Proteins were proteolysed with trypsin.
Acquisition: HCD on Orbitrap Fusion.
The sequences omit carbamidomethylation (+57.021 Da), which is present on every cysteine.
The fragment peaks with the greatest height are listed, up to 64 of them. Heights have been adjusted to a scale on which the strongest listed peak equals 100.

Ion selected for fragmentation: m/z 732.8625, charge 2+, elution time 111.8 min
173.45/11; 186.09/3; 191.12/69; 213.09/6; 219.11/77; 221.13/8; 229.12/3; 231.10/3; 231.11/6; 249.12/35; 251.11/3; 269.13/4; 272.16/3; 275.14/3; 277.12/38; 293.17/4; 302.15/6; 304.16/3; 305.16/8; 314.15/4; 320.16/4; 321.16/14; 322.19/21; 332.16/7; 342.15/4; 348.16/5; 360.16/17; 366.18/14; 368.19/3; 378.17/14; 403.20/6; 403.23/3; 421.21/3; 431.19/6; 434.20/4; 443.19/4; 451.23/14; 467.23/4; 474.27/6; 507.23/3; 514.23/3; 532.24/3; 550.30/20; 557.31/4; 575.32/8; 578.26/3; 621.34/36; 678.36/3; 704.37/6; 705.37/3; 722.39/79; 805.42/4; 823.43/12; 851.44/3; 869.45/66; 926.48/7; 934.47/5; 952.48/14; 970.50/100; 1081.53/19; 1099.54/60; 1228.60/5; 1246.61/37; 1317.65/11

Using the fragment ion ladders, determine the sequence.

With m/z 732.8625 and charge 2+, the precursor has a neutral mass of 1463.710 Da.

The y-ion series, read from the C-terminus, with a start of 19.018 (water plus a proton):
y2 322.19: +303.17 = a gap (could be F + R, in either order)
y3 451.23: +129.04 = E
y4 550.30: +99.07 = V
y5 621.34: +71.04 = A
y6 722.39: +101.05 = T
y7 869.45: +147.06 = F
y8 970.50: +101.05 = T
y9 1099.54: +129.04 = E
y10 1246.61: +147.07 = F
y11 1317.65: +71.04 = A
Intact peptide (MH+) less the final y ion: 147.07 = F

b series, read from the N-terminus, beginning at a proton (1.007):
b2 219.11: +218.10 = a gap (could be A + F, in either order)
b3 366.18: +147.07 = F

Reading, N- to C-terminus: FAFETFTAVE[303.17 Da] (unresolved stretches are given as masses).

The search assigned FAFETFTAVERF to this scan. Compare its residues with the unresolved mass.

- RF: calculated 303.170, observed 303.17
Whole peptide: calculated 1463.709 Da, measured 1463.710.

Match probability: 99%
Fragment annotation: 191.12 (a2+), 213.09 (internal ET-H2O), 219.11 (b2+), 221.13 (internal TF-CO), 229.12 (internal VE), 231.10 (internal ET), 231.11 (internal TF-H2O), 249.12 (internal TF), 272.16 (internal TAV), 277.12 (internal FE), 302.15 (internal FTA-H2O), 305.16 (y2-NH3+), 320.16 (internal FTA), 322.19 (y2+), 348.16 (internal AFE), 360.16 (internal FET-H2O), 366.18 (b3+), 378.17 (internal FET), 421.21 (internal TFTA), 434.20 (y3-NH3+), 451.23 (y3+), 550.30 (y4+), 578.26 (b5-H2O+), 621.34 (y5+), 704.37 (y6-H2O+), 722.39 (y6+), 851.44 (y7-H2O+), 869.45 (y7+), 952.48 (y8-H2O+), 970.50 (y8+), 1081.53 (y9-H2O+), 1099.54 (y9+), 1228.60 (y10-H2O+), 1246.61 (y10+), 1317.65 (y11+)